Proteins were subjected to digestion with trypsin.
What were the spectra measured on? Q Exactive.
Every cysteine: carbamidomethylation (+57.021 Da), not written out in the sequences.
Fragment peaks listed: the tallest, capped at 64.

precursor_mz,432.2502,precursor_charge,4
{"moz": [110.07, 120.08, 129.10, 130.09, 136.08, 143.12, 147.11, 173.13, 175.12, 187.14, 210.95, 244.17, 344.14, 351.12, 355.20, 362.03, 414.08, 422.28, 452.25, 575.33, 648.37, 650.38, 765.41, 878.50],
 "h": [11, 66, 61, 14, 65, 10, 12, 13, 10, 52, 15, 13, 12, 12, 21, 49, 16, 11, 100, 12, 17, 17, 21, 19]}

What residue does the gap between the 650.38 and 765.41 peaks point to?
The residue matching the gap of 115.03 is aspartate (D), residue mass 115.03.

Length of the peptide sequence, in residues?
Length: 15 residues.

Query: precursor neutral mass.
Mass (neutral) 1724.972 Da, computed as (m/z − 1.00728) × 4.

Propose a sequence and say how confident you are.
KPEPPVVTLDDLFKK (prob. 99%)

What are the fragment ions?
452.25 is b4, 120.08 is immonium F, 129.10 is y1-H2O, 355.20 is b3, 765.41 is y6, 878.50 is y7, 648.37 is b6, 650.38 is y5, 130.09 is y1-NH3, 147.11 is y1, 344.14 is int. LDD, 422.28 is y3

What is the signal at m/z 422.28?
The identity of the m/z 422.28 peak is y3: the last 3 residues (FKK), charge 1+.

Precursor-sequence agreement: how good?
Since the calculated m/z is 432.2501, the error works out to +0.2 ppm.

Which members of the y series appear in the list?
y1, y3, y5, y6 and y7.

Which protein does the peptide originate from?
SAP domain containing protein (SHCRBa_024_F14_R_340, A0A059Q0D7, Saccharum hybrid), residues 686 to 700.